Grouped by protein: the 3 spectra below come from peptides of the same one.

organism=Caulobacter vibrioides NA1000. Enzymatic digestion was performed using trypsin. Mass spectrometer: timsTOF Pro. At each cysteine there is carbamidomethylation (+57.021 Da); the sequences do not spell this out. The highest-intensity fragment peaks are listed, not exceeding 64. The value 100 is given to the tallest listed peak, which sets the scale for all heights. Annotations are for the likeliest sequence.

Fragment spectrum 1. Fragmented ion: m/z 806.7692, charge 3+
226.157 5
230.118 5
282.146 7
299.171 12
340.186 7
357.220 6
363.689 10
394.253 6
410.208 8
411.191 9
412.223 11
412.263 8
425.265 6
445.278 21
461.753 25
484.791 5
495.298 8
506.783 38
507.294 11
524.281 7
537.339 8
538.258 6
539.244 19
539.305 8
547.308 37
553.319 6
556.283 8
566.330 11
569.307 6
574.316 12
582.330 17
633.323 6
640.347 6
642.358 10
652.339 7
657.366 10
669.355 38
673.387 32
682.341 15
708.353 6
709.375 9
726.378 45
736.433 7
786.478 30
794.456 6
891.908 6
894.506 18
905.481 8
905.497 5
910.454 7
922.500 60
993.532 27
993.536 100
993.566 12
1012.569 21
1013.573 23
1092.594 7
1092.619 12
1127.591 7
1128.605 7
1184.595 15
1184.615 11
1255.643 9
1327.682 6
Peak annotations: 993.54 [b11], 922.50 [b10], 726.38 [b8], 506.78 [y9++], 669.36 [b7], 673.39 [y6], 786.48 [y7], 1013.57 [y9 iso1], 445.28 [y4], 1012.57 [y9], 539.24 [b6-NH3], 894.51 [a10], 299.17 [b3], 574.32 [y5], 1184.62 [y11], 1255.64 [y12], 411.19 [b4-NH3], 410.21 [b4-H2O], 905.48 [b10-NH3], 652.34 [b7-NH3], 1127.59 [y10], 282.15 [b3-NH3], 1092.59 [b12], 340.19 [PEI internal], 538.26 [b6-H2O]
Putative IDs: {"QGLEAGIGPVAVAAGDPEIVEAVQK": "near certain"}

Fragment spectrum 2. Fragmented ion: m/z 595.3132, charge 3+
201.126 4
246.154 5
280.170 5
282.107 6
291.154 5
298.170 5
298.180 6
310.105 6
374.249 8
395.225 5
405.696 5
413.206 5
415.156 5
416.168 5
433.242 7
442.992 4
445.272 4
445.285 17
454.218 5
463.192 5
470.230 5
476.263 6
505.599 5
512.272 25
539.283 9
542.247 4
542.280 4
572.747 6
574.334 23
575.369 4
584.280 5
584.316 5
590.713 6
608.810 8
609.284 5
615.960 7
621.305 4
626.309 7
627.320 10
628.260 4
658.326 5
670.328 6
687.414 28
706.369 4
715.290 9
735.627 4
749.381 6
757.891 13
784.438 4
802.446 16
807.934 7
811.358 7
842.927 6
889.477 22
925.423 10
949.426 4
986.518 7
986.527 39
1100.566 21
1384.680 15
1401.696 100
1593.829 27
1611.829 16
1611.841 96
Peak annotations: 1401.70 [y13], 986.53 [y9], 687.41 [y6], 1593.83 [y15-H2O], 512.27 [PISVD internal], 574.33 [y5], 889.48 [y8], 1100.57 [y10], 445.29 [y4], 1611.83 [y15], 802.45 [y7], 1384.68 [y13-NH3], 757.89 [y14++], 374.25 [y3], 626.31 [PISVDN internal], 749.38 [y14-NH3++], 413.21 [PSDL internal], 505.60 [y14+++], 784.44 [y7-H2O], 542.25 [PSDLE internal], 542.28 [y10-NH3++]
Putative IDs: {"TAPISVDNPSDLEAARK": "near certain"}

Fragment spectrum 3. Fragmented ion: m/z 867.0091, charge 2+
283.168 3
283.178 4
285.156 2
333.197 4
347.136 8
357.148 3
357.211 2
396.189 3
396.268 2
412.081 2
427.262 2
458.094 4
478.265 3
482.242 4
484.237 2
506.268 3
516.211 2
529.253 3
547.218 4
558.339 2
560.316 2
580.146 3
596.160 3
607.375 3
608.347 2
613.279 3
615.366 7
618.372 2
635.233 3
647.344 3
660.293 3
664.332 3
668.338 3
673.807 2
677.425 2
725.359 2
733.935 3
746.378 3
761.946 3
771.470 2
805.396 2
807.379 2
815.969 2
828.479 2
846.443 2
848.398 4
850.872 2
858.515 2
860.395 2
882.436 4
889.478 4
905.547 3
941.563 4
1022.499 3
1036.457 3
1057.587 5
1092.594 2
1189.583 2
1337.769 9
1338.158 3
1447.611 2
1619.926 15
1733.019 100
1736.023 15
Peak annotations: 1733.02 [precursor], 1619.93 [y16], 1337.77 [y13], 615.37 [y5], 941.56 [y9], 761.95 [y15++], 905.55 [b9], 828.48 [y8], 396.27 [b4], 677.43 [b7]
Putative IDs: {"LPGKPLADIGGVPMIVR": "near certain"}

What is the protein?
3-deoxy-manno-octulosonate cytidylyltransferase (CCNA_03029, A0A0H3CB80).

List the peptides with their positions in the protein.
LPGKPLADIGGVPMIVR (16-32), QGLEAGIGPVAVAAGDPEIVEAVQK (36-60), TAPISVDNPSDLEAARK (223-239).

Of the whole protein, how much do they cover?
59/245 residues (24%).